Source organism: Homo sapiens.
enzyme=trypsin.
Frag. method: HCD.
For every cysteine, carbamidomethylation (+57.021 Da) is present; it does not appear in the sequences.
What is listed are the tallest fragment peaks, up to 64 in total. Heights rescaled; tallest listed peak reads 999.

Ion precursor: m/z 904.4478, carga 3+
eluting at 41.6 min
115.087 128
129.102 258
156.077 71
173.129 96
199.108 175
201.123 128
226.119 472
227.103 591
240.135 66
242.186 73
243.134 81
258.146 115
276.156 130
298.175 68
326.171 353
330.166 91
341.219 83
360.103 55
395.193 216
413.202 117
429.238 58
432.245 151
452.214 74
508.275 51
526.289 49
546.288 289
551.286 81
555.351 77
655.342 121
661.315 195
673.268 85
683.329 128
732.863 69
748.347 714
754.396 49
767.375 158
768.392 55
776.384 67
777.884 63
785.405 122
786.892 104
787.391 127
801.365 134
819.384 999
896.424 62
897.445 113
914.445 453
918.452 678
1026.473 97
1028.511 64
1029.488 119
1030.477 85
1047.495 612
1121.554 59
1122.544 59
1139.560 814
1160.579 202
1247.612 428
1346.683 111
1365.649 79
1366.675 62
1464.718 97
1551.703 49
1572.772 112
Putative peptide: IKALEDDEPQPEVSLEVASDNGVEK
Assignment confidence: 0.99
PTMs: none; Theoretical neutral mass: 2710.3185 Da; Precursor neutral mass: 2710.322 Da
Ion assignments: 276.16 [y2], 432.25 [y4], 546.29 [y5], 661.32 [y6], 748.35 [y7], 819.38 [y8], 918.45 [y9], 1047.50 [y10], 1160.58 [y11], 1247.61 [y12], 1346.68 [y13], 1572.77 [y15], 786.89 [y15 2+], 242.19 [b2], 555.35 [b5], 785.41 [b7], 914.45 [b8], 1139.56 [b10], 1365.65 [b12], 683.33 [b12 2+], 1464.72 [b13], 732.86 [b13 2+], 776.38 [b14 2+], 897.45 [b16 2+], 129.10 [y1-H2O], 258.15 [y2-H2O], 1029.49 [y10-H2O], 1030.48 [y10-NH3], 777.88 [y15-H2O 2+], 1121.55 [b10-H2O], 767.38 [b14-H2O 2+], 173.13 [internal-SL-CO], 199.11 [internal-EP-CO], 201.12 [internal-SL], 226.12 [internal-PQ], 227.10 [internal-EP], 243.13 [internal-LE], 326.17 [internal-PEV], 330.17 [internal-SLE], 360.10 [internal-EDD], 413.20 [internal-PEVS], 452.21 [internal-EPQP], 526.29 [internal-PEVSL], 551.29 [internal-PQPEV], 787.39 [y15 2+ isotope]